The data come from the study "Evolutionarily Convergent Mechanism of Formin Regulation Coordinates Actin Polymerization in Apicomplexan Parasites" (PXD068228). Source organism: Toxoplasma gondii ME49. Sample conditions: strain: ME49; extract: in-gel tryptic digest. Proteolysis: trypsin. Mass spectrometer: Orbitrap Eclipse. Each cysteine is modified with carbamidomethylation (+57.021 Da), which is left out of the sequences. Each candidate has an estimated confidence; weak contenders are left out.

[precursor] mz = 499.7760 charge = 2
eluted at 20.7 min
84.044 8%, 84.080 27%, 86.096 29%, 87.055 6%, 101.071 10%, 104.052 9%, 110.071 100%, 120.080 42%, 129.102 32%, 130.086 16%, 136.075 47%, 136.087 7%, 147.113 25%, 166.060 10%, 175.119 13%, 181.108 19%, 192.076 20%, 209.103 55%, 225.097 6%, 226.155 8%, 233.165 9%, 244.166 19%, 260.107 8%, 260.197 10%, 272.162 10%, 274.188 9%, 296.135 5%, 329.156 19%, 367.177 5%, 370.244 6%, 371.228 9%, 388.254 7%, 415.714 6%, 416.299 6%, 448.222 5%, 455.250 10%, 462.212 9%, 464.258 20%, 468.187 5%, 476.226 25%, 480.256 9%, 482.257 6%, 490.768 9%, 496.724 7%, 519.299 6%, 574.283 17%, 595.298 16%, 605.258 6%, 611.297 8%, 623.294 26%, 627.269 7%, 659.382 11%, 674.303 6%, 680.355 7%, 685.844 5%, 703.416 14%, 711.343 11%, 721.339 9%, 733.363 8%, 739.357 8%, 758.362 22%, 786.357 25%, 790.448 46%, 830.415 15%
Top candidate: AHSALMQLK, high, 99%
Mods: none; Calculated mass: 997.5379 Da; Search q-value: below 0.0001; From protein: Uncharacterized protein (TGME49_258970, S8F418); Position in protein: 2084-2092
Ion assignments: 110.071 -> immonium H, 209.103 -> b2, 790.448 -> y7, 129.102 -> y1-H2O, 86.096 -> immonium L/I, 84.080 -> immonium K-NH3, 147.113 -> y1, 464.258 -> y8^2+, 181.108 -> a2, 130.086 -> y1-NH3, 703.416 -> y6, 260.197 -> y2, 272.162 -> SAL internal, 455.250 -> y8-H2O^2+, 101.071 -> immonium Q, 490.768 -> parent-H2O^2+, 721.339 -> b7-H2O, 371.228 -> y3-NH3, 104.052 -> immonium M, 480.256 -> b5, 611.297 -> b6, 84.044 -> immonium Q-NH3, 260.107 -> MQ internal, 739.357 -> b7, 388.254 -> y3, 519.299 -> y4, 225.097 -> HS internal, 370.244 -> y3-H2O, 296.135 -> b3